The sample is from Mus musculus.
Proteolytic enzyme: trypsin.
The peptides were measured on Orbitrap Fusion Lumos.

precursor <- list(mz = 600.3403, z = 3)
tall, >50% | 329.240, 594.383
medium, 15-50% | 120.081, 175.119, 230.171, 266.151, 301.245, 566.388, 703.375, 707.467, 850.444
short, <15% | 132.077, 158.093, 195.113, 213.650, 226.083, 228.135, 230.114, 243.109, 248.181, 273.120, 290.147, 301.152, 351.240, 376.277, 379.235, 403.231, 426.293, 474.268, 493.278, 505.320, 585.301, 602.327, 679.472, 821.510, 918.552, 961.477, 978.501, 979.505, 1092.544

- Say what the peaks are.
  175.12 -> y1 +R | 290.15 -> y2 +D | 403.23 -> y3 +L | 474.27 -> y4 +A | 602.33 -> y5 +Q | 703.38 -> y6 +T | 850.44 -> y7 +F | 978.50 -> y8 +Q | 1092.54 -> y9 +N | 329.24 -> b1 +[+229.1629]-V | 426.29 -> b2 +P | 594.38 -> b4 +PA | 707.47 -> b5 +I | 821.51 -> b6 +N | 158.09 -> y1-NH3 | 273.12 -> y2-NH3 | 585.30 -> y5-NH3 | 961.48 -> y8-NH3 | 301.25 -> a1 | 566.39 -> a4 | 679.47 -> a5 | 195.11 -> int. PP | 228.14 -> int. IN | 230.11 -> int. TQ | 243.11 -> int. NQ | 266.15 -> int. PPA | 301.15 -> int. TQA | 379.24 -> int. PPAI | 493.28 -> int. PPAIN | 120.08 -> immonium F | 230.17 -> intact tag | 979.51 -> y8 13C

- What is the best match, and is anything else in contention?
  [+229.1629]-VPPAINQFTQALDR
Reliability: 99%
Close rivals: none